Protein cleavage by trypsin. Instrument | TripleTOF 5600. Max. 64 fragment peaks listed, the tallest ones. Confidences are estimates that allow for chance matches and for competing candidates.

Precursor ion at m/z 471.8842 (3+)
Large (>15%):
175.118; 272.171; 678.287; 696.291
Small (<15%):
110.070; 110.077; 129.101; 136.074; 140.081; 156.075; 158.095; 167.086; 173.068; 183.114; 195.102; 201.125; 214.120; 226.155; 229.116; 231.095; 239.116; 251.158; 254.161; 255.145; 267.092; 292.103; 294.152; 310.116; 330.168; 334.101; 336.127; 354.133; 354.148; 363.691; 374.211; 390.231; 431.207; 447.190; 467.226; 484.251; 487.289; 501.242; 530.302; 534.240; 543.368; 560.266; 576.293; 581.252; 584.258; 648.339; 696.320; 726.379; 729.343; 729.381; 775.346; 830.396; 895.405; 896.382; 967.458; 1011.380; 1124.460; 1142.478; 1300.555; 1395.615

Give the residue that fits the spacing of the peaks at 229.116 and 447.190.
gap=218.074; residue=tryptophan (W) with dioxidation; residue mass=218.069

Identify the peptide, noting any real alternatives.
IDW(+31.99)HTDLNDPR (confidence 90%)

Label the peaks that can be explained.
110.070 is immonium H, 158.095 is y1-NH3, 175.118 is y1, 201.125 is a2, 229.116 is b2, 239.116 is int. HT, 254.161 is y2-H2O, 255.145 is y2-NH3, 272.171 is y2, 330.168 is int. TDL, 334.101 is int. DW(+31.99), 447.190 is b3, 467.226 is int. HTDL, 501.242 is y4, 584.258 is b4, 729.343 is y6, 830.396 is y7, 895.405 is b7-H2O, 967.458 is y8, 1124.460 is b9-H2O, 1142.478 is b9, 1300.555 is y10

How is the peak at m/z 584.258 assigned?
m/z 584.258 is due to b4, that is, the first 4 residues (IDWH), charge 1+.

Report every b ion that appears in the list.
b2, b3, b4 and b9.